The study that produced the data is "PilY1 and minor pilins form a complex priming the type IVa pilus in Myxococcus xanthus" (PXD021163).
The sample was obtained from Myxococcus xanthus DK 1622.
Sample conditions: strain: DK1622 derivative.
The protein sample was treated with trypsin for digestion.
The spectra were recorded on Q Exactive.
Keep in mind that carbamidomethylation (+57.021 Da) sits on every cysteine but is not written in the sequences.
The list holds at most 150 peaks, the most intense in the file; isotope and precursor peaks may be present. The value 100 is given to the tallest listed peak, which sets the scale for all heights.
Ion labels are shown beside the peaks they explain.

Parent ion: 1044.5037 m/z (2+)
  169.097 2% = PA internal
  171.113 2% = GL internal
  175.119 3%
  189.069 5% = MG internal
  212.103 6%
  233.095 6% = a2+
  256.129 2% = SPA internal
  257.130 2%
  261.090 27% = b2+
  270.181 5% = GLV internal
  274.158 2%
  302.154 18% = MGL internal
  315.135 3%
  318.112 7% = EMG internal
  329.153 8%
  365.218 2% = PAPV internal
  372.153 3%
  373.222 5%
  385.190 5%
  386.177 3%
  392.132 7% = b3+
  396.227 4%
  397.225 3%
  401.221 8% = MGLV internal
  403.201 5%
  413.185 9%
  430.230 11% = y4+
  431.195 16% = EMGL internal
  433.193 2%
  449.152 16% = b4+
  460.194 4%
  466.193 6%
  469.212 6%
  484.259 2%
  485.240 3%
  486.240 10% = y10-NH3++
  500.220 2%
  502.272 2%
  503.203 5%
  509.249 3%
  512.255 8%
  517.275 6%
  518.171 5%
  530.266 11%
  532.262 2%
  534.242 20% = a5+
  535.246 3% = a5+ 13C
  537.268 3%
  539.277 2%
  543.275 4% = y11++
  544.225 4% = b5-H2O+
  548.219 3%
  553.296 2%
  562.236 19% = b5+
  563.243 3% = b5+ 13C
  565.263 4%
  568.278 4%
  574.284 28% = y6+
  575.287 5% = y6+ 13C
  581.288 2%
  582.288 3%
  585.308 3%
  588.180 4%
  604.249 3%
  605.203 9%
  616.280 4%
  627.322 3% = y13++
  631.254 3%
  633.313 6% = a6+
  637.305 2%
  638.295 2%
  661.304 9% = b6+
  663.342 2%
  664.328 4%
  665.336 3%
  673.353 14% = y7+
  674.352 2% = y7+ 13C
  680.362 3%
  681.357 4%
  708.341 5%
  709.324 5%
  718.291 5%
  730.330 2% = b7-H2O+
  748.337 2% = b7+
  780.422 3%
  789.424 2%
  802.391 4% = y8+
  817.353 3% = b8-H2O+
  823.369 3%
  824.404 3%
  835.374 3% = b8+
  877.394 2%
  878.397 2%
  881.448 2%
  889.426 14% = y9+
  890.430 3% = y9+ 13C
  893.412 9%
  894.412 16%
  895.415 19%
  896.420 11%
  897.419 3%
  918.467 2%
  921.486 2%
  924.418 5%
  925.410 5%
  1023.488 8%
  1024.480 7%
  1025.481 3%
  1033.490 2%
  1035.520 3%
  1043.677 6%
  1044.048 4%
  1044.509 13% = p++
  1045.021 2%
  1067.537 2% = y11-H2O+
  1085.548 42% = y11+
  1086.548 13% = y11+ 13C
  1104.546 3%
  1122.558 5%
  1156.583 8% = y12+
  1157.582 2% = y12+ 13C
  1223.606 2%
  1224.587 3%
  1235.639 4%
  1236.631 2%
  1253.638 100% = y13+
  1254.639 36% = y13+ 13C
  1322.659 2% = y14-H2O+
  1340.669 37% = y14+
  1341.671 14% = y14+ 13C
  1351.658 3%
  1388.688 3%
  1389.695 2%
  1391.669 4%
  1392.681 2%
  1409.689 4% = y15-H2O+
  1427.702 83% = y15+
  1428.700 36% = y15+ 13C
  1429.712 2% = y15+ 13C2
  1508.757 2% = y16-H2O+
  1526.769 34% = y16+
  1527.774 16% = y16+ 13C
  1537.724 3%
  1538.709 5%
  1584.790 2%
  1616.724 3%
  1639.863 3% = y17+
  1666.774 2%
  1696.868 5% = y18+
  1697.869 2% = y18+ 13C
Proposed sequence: MEMGLVSSPAPVSEVGSGPEK
Estimated confidence: 99%
Modifications: none
Calculated monoisotopic mass: 2086.9915 Da
Error: +0.6 ppm
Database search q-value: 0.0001
Protein match: PspA/IM30 family protein (MXAN_5703, Q1D0I2)
Position in protein: 216-236
Species: Myxococcus xanthus
Observed mass: 2086.993 Da
Stretches of unproven order: M1-E2, P11-V12, G16-S17, G18-K21